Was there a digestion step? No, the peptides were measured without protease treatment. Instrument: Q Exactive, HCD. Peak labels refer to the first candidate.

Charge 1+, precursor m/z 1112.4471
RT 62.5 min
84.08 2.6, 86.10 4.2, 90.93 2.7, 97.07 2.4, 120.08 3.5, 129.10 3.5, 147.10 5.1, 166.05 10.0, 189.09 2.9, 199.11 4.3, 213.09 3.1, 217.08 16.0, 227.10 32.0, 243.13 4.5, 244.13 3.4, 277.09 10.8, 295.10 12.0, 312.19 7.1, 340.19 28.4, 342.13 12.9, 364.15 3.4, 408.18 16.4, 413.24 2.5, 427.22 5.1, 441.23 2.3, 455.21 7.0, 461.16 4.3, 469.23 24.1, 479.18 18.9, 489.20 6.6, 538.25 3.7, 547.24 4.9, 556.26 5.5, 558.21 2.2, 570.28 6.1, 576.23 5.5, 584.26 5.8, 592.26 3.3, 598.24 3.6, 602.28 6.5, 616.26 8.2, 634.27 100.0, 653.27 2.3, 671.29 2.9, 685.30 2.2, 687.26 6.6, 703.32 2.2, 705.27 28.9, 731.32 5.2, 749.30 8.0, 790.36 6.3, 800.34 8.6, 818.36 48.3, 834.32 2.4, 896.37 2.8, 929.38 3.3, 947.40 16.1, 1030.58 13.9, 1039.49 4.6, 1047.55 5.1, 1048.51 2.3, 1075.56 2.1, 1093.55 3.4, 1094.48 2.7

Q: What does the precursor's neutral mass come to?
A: Evaluating 1 × (m/z − 1.00728) gives 1111.440 Da.

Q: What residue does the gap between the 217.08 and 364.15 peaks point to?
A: It works out to 147.07, which fits phenylalanine (F) (residue mass 147.07).

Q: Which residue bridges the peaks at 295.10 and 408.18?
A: They sit 113.08 apart, and that matches leucine or isoleucine (L/I) (residue mass 113.08).

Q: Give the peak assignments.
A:
166.05 → y1 +M[Oxidation]
295.10 → y2 +E
408.18 → y3 +I
634.27 → y5 +PE
749.30 → y6 +D
896.37 → y7 +F
217.08 → b2 +SE
364.15 → b3 +F
479.18 → b4 +D
576.23 → b5 +P
705.27 → b6 +E
818.36 → b7 +I
947.40 → b8 +E
277.09 → y2-H2O
570.28 → y5-CH4SO
616.26 → y5-H2O
685.30 → y6-CH4SO
558.21 → b5-H2O
687.26 → b6-H2O
800.34 → b7-H2O
929.38 → b8-H2O
189.09 → a2
790.36 → a7
199.11 → int(PE-CO)
213.09 → int(DP)
227.10 → int(PE)
243.13 → int(EI)
340.19 → int(PEI)
342.13 → int(DPE)
455.21 → int(DPEI)
469.23 → int(PEIE)
489.20 → int(EFDP)
86.10 → imm L/I
120.08 → imm F

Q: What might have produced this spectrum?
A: SEFDPEIEM[Oxidation] (confident)